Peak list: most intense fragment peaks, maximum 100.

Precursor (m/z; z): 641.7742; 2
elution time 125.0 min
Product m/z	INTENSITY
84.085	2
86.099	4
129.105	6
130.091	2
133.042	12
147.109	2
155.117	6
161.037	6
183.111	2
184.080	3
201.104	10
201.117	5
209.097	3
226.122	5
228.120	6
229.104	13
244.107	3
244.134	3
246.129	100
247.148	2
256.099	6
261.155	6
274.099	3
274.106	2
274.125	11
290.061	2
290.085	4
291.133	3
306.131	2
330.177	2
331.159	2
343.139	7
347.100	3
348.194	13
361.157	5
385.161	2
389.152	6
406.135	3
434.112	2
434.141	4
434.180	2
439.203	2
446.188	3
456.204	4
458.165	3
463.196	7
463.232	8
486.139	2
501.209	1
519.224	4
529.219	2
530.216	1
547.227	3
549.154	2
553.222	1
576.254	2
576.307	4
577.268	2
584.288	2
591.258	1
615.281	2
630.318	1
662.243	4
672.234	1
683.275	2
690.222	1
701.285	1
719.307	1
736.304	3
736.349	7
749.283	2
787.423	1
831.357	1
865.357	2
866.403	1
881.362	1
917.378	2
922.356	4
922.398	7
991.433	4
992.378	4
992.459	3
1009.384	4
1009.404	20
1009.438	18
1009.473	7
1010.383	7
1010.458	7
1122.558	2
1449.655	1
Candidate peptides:
#1 C(cam)ISGEC(cam)IDSNK - 0.99
PTMs: carbamidomethylation on C1 and carbamidomethylation on C6 | Calculated mass: 1281.5329 Da | Precursor error: +0.7 ppm | Intensity explained: 58% | Bond coverage: 10 of 10 | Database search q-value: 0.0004 | Species: Xenopus laevis | Measured neutral mass: 1281.534 Da | Order not shown by the fragments: none
Explained peaks: 86.099 imm L/I, 129.105 y_1-18, 130.091 y_1-17, 133.042 a_1, 147.109 y_1, 244.134 y_2-17, 246.129 a_2, 256.099 internal SGE-18, 261.155 y_2, 274.106 internal SGE, 274.125 b_2, 290.085 internal EC(cam), 330.177 y_3-18, 331.159 y_3-17, 343.139 b_3-18, 347.100 internal GEC(cam), 348.194 y_3, 361.157 b_3, 389.152 internal C(cam)ID, 434.141 internal SGEC(cam), 446.188 y_4-17, 463.232 y_4, 519.224 a_5, 529.219 b_5-18, 547.227 b_5, 576.307 y_5, 719.307 y_6-17, 736.349 y_6, 865.357 y_7, 917.378 b_8-18, 922.398 y_8, 991.433 y_9-18, 992.378 y_9-17, 1009.438 y_9, 1122.558 y_10

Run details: The sample derives from Xenopus laevis. Digestion protease: trypsin.